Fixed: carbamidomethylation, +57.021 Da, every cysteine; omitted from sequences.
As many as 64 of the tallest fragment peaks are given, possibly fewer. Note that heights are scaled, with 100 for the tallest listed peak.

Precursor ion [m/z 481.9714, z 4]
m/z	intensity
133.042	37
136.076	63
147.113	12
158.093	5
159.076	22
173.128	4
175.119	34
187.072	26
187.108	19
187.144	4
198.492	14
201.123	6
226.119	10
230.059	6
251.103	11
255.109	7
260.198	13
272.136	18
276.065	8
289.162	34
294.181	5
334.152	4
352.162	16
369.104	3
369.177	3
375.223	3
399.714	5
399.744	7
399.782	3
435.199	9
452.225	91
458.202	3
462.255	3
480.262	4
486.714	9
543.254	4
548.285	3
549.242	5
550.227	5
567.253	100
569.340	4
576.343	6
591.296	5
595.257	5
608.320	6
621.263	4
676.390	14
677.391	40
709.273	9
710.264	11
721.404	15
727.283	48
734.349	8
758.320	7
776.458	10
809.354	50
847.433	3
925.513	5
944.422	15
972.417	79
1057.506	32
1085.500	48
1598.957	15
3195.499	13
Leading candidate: DVHADRDYLLCDYNR
Probability correct: 99%
Explained intensity: 73%; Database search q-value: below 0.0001; Source protein: F-actin-capping protein subunit beta (A0A5K4F8V1); Residues: 86-100
Annotation:
  133.04 imm C(cam)
  136.08 imm Y
  158.09 y1-NH3
  159.08 internal-AD-CO
  175.12 y1
  187.07 internal-AD
  187.11 a2
  272.14 y2-NH3
  276.07 internal-CD
  289.16 y2
  334.15 b3-H2O
  352.16 b3
  435.20 y3-NH3
  452.23 y3
  458.20 internal-ADRD
  486.71 b8++
  543.25 b9++
  548.29 internal-RDYL
  549.24 y4-H2O
  550.23 y4-NH3
  567.25 y4
  709.27 y5-H2O
  727.28 y5
  809.35 b7
  944.42 a8
  972.42 b8
  1057.51 a9
  1085.50 b9

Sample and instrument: The sample originates from Schistosoma mansoni. Sample conditions: material: esophageal fragment; time: adult, 45 days after mouse infection. Digestion enzyme: trypsin.